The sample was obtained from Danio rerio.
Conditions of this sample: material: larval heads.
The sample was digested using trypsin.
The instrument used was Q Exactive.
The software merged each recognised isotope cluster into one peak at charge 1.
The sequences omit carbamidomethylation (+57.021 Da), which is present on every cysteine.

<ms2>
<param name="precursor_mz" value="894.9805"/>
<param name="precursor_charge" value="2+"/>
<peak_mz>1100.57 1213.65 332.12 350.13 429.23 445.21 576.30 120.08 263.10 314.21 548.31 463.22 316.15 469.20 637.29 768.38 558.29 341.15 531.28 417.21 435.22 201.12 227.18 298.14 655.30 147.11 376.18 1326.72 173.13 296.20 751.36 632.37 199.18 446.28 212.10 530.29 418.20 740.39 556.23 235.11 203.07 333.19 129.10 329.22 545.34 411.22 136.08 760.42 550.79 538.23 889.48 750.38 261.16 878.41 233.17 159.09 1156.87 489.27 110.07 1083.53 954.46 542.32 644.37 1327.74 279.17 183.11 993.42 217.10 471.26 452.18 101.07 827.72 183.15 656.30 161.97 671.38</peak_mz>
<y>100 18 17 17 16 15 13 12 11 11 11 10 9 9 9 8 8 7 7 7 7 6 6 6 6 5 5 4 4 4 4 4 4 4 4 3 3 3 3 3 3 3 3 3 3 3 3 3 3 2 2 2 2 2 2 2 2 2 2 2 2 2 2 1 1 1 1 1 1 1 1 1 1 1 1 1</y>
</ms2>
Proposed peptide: FDSLLIPNEQSVLWK 99%
Precursor error: +0.4 ppm
Explained intensity: 79%
Backbone bonds with an ion: 11 of 14
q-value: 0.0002
Source protein: Apolipoprotein B-100 (apoba, A0A8N7T7N7)
Location: 1936-1950
Protein's organism: Danio rerio
Observed mass: 1787.946 Da
Residues whose order the peaks leave open: F1-D2, P7-N8, E9-Q10
Identified fragments: immonium Q 101.07, immonium F 120.08, y1-H2O 129.10, y1 147.11, immonium W 159.09, internal-SL-CO 173.13, internal-SL-H2O 183.11, internal-LL-CO 199.18, internal-SL 201.12, internal-DS 203.07, internal-PN 212.10, internal-LL 227.18, a2 235.11, b2 263.10, internal-SLL-H2O 296.20, internal-DSL-H2O 298.14, internal-SLL 314.21, internal-DSL 316.15, b3-H2O 332.12, y2 333.19, internal-PNE 341.15, b3 350.13, internal-DSLL 429.23, a4 435.22, b4-H2O 445.21, y3 446.28, b4 463.22, internal-PNEQ 469.20, y4 545.34, a5 548.31, y9++ 550.79, internal-PNEQS 556.23, b5-H2O 558.29, b5 576.30, y5 632.37, internal-PNEQSV 655.30, b6-H2O 671.38, y7 889.48, y9 1100.57, y10 1213.65